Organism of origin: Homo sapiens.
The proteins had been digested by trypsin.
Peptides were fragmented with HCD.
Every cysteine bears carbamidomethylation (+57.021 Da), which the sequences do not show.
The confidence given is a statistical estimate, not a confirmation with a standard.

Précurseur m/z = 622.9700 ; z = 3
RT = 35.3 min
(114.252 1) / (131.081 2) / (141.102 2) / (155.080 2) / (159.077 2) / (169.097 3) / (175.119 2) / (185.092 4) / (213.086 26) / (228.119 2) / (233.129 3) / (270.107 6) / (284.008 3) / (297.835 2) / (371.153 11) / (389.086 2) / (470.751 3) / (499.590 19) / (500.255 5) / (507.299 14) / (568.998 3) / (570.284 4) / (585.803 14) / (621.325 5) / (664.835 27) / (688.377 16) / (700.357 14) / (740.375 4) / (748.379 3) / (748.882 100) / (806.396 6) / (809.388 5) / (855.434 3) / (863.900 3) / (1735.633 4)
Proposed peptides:
#1 TGPDPASAPGRGN[+0.9840]YGPPVR	fairly high, 90%
Molecular formula: C80H123N25O27
Monoisotopic mass: 1865.9020 Da
Error: -7.4 ppm
Intensity explained: 78%
Bond coverage: 9 of 18
From protein: Rabphilin-3A (RPH3A, Q9Y2J0)
Location: 216-234
Organism: Homo sapiens
Precursor neutral mass: 1865.888 Da
Residues whose order the peaks leave open: T1-G2, P9-N13, Y14-V18
Interpreted peaks:
| m/z | ion |
|---|---|
| 175.119 | y1 |
| 688.377 | y6 |
| 585.803 | y11²⁺ |
| 621.325 | y12²⁺ |
| 664.835 | y13²⁺ |
| 700.357 | y14²⁺ |
| 748.882 | y15²⁺ |
| 806.396 | y16²⁺ |
| 570.284 | y17³⁺ |
| 159.077 | b2 |
| 371.153 | b4 |
| 500.255 | y9-NH3²⁺ |
| 740.375 | y15-NH3²⁺ |
| 131.081 | a2 |
| 141.102 | internal-PA-CO |
| 155.080 | internal-GP |
| 169.097 | internal-PA |
| 185.092 | internal-PD-CO |
| 213.086 | internal-PD |
| 270.107 | internal-GPD |